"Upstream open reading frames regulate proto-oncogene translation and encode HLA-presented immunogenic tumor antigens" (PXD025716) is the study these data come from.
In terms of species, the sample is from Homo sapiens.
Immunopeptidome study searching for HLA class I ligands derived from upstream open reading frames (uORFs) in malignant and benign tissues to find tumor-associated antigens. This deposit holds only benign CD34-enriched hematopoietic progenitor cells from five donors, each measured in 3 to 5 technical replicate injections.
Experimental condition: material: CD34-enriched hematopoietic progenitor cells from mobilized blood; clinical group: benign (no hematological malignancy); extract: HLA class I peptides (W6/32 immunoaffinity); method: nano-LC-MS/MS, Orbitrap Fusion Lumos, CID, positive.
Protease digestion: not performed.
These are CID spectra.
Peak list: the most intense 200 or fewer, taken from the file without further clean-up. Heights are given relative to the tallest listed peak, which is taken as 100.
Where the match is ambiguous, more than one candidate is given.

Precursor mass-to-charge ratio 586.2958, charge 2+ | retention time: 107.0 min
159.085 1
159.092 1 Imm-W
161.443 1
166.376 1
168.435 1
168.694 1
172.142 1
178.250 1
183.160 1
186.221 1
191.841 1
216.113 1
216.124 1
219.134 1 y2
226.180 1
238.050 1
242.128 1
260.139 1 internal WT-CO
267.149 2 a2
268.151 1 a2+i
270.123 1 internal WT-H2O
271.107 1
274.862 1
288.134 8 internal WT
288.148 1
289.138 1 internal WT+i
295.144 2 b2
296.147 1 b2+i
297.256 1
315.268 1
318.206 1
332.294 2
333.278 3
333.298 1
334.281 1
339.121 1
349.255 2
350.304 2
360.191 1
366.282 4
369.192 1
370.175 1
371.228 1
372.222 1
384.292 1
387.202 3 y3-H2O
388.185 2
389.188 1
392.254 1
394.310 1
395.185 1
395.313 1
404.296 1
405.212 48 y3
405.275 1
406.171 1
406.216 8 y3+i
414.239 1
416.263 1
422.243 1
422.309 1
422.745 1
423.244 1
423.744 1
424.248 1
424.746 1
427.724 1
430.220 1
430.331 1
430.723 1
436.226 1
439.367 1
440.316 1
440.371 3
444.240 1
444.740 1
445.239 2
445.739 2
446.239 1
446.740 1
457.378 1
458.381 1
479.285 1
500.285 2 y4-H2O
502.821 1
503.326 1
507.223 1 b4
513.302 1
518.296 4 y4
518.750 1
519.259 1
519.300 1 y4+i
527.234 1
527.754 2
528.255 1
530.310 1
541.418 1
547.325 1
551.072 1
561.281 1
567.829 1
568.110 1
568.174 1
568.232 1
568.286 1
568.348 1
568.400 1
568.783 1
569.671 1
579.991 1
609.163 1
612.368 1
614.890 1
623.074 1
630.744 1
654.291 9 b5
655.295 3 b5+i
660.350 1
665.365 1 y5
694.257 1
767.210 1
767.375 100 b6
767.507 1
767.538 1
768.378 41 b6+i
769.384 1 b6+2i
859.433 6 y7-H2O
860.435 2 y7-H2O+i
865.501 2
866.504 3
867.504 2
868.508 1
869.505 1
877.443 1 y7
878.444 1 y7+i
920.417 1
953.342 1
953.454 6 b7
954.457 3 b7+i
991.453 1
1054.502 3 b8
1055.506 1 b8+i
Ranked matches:
#1 FFPDFIWTV (moderate)
#2 FFPDFLWTV (very low)
I/L variants: identical fragment masses.